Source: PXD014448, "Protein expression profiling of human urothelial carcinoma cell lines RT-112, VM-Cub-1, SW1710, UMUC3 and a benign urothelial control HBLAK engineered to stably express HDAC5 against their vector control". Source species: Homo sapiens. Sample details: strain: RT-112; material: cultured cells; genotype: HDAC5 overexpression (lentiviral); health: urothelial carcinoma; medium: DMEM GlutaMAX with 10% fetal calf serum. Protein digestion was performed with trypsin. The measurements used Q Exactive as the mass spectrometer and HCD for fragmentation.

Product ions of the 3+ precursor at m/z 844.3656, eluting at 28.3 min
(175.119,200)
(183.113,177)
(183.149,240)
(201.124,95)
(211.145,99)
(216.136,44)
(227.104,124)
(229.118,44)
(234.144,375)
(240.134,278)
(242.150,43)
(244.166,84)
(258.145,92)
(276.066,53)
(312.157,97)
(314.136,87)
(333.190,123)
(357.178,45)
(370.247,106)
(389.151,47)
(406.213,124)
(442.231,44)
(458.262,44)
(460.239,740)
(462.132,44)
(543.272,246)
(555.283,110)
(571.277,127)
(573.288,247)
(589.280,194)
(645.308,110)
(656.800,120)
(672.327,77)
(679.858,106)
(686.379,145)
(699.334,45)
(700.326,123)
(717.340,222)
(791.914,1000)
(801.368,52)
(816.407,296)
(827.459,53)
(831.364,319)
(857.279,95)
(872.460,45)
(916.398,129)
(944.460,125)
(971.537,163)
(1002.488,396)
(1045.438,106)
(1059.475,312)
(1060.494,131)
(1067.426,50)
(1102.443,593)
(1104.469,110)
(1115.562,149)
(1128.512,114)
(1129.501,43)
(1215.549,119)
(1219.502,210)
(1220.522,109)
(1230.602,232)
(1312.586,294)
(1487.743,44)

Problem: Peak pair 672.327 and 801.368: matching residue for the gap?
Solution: The step is 129.041; glutamate (E) has residue mass 129.043 and matches it.

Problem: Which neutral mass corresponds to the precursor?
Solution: That works out to 2530.075 Da: (m/z − 1.00728) × 3.

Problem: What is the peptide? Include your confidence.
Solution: KQLC[Carbamidomethyl]DGELDC[Carbamidomethyl]PLGEDEEHC[Carbamidomethyl]VK 0.99

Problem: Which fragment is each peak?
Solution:
m/z 240.13: b2-17
m/z 370.25: b3
m/z 389.15: internal-LC[Carbamidomethyl]D
m/z 406.21: y3
m/z 462.13: internal-C[Carbamidomethyl]DGE
m/z 543.27: y4
m/z 645.31: b5
m/z 656.80: y11^2
m/z 672.33: y5
m/z 801.37: y6
m/z 831.36: b7
m/z 916.40: y7
m/z 944.46: b8
m/z 1045.44: y8
m/z 1059.48: b9
m/z 1102.44: y9
m/z 1215.55: y10
m/z 1219.50: b10
m/z 1312.59: y11
Probably co-isolated: VTEKDIWVQEPESK (2+), giving b2 201.12, y2 234.14, b4 458.26, y4 460.24, b5 573.29, b6 686.38, b7 872.46, y8 1002.49, y10 1230.60, y12 1487.74